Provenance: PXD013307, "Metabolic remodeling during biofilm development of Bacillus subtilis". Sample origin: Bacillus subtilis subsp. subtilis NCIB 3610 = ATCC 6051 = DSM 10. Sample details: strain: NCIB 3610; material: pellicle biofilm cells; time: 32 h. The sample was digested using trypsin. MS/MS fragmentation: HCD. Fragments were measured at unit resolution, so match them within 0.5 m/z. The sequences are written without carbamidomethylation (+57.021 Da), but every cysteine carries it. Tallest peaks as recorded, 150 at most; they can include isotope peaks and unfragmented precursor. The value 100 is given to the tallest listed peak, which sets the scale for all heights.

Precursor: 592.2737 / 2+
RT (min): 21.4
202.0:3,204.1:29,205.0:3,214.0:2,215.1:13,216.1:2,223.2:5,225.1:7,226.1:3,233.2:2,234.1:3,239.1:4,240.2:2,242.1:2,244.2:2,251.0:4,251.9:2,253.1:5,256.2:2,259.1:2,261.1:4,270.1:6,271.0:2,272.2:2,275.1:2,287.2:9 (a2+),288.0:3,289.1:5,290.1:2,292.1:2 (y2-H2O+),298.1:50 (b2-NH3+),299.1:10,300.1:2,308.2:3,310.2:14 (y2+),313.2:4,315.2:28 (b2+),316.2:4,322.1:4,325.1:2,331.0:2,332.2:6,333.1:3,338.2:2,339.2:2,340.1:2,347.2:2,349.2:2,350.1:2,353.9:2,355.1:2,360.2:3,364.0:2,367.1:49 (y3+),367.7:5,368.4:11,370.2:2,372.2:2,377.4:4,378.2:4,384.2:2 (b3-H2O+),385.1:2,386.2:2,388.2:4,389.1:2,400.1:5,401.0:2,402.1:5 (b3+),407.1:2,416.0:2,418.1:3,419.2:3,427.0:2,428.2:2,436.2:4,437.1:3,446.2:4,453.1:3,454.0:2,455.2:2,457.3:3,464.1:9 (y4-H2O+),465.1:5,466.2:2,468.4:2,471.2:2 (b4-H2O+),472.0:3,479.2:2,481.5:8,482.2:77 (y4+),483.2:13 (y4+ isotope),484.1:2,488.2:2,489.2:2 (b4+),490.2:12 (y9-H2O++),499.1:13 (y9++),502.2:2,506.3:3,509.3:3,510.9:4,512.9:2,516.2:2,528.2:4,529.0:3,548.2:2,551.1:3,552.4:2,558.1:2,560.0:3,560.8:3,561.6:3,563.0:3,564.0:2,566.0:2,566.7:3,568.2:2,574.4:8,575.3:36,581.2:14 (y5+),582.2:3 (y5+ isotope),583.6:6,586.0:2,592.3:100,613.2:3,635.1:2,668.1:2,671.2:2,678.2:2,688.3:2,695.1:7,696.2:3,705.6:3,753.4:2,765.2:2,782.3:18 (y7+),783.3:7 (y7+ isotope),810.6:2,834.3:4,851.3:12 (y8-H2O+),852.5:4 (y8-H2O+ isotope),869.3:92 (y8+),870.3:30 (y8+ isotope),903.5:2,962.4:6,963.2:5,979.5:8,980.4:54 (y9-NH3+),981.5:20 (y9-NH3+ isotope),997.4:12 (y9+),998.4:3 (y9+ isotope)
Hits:
  WQSSNVN[+0.9840]GYK (98%)
PTMs: deamidation on N7
Calculated monoisotopic mass: 1182.5306 Da
Error: +1.9 ppm
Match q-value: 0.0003
Species: Bacillus subtilis
Precursor neutral mass: 1182.533 Da